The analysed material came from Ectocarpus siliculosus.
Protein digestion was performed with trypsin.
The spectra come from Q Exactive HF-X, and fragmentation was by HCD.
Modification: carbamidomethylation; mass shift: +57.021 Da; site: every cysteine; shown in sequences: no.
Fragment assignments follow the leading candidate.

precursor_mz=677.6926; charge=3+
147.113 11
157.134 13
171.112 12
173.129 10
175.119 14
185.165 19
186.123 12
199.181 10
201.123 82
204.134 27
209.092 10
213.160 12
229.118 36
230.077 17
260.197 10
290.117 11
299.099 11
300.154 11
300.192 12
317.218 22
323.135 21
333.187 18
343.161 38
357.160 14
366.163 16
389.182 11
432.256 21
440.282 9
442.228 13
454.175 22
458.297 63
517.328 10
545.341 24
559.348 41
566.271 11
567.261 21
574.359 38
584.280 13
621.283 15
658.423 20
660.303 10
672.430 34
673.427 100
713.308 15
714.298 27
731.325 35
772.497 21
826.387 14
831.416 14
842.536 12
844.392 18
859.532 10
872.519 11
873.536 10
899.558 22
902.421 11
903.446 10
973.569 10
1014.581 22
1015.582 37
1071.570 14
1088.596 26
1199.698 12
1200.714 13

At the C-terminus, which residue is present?
Lysine (K).

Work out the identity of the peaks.
147.113 [y1 +K], 204.134 [y2 +G], 317.218 [y3 +I], 517.328 [y5 +SI], 574.359 [y6 +G], 673.427 [y7 +V], 772.497 [y8 +V], 859.532 [y9 +S], 973.569 [y10 +N], 1088.596 [y11 +D], 584.280 [b6], 731.325 [b7 +M(ox)], 844.392 [b8 +L], 186.123 [y2-H2O], 300.192 [y3-NH3], 1071.570 [y11-NH3], 209.092 [b2-NH3], 323.135 [b4-NH3], 454.175 [b5-NH3], 566.271 [b6-H2O], 567.261 [b6-NH3], 713.308 [b7-H2O], 714.298 [b7-NH3], 826.387 [b8-H2O], 442.228 [LVDN internal]

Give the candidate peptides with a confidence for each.
QPGGMLM(ox)LVDNSVVGSIIGK
Assignment confidence: high
Likely interfering peptide: LVGDVGTTLETADVLLVGTR, 3+, precursor 677.04. Ions: 175.119 [y1], 213.160 [b2], 333.187 [y3], 432.256 [y4], 545.341 [y5], 658.423 [y6], 872.519 [y8]